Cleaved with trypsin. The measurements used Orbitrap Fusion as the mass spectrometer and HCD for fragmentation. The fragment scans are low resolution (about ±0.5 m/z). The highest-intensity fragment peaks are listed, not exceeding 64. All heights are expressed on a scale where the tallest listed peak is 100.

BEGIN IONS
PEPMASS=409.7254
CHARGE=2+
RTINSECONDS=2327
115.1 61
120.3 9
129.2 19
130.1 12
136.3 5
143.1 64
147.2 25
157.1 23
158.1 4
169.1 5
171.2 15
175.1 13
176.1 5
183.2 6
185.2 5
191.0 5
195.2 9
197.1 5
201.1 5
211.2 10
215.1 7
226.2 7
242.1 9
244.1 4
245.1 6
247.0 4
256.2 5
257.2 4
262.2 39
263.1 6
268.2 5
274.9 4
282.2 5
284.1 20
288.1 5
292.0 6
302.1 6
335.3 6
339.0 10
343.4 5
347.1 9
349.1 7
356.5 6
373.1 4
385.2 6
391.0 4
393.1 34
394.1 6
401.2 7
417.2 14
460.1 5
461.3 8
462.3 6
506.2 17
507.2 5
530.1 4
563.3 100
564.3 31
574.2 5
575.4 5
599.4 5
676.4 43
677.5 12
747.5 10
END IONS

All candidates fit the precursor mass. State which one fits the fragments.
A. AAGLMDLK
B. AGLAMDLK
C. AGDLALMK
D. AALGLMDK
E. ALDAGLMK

Choice D (AALGLMDK).

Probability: 99%
Identified fragments:
115.1,a2
129.2,y1-H2O
143.1,b2
147.2,y1
256.2,b3
262.2,y2
339.0,y6++
393.1,y3
394.1,y3 M+1
506.2,y4
507.2,y4 M+1
563.3,y5
564.3,y5 M+1
676.4,y6
677.5,y6 M+1
747.5,y7